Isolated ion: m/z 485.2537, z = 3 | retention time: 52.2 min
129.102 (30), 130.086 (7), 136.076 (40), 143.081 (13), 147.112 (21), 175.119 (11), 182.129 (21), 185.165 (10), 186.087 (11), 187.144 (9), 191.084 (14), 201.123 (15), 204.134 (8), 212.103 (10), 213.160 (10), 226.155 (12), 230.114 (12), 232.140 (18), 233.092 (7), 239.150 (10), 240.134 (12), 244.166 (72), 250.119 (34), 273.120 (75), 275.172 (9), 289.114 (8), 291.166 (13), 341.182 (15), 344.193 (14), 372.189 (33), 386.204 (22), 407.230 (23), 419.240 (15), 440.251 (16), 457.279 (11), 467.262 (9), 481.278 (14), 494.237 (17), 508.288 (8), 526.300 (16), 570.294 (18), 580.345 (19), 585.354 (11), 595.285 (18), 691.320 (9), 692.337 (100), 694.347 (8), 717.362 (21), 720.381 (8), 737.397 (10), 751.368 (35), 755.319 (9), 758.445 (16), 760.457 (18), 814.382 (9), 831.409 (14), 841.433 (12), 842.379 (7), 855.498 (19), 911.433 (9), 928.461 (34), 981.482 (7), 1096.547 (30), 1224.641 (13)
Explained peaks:
129.102: y(1)-18
130.086: y(1)-17
136.076: Y immonium
147.112: y(1)
212.103: b(2)-18
226.155: y(2)-18
230.114: b(2)
244.166: y(2)
341.182: b(3)-17
407.230: y(3)
508.288: b(5)-18
526.300: b(5)
570.294: y(4)
717.362: y(5)
737.397: b(7)
814.382: y(6)-17
831.409: y(6)
911.433: y(7)-17
928.461: y(7)
1096.547: y(9)
1224.641: y(10)
Putative peptide: TQKPAPNFYYPK
Estimated confidence: 0.99
PTMs: none; Chemical formula: C70H100N16O18; Calculated mass: 1452.7402 Da; Error: -0.6 ppm; Bond coverage: 9 of 11; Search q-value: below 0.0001; Protein match: Outer dense fiber protein 3 (g.8452, A0A1B6FKW1); Order not fixed by the main ion series: T1-Q2, P4-A5

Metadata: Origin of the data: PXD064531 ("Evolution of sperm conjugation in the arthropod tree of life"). Conditions of this sample: organism: Cuerna striata; material: spermatostyles (pooled from several males); extract: SDS-PAGE gel slice, in-gel tryptic digest; fraction: gel slice 2. Peptides were generated by digestion with trypsin. MS instrument: Orbitrap Fusion Lumos.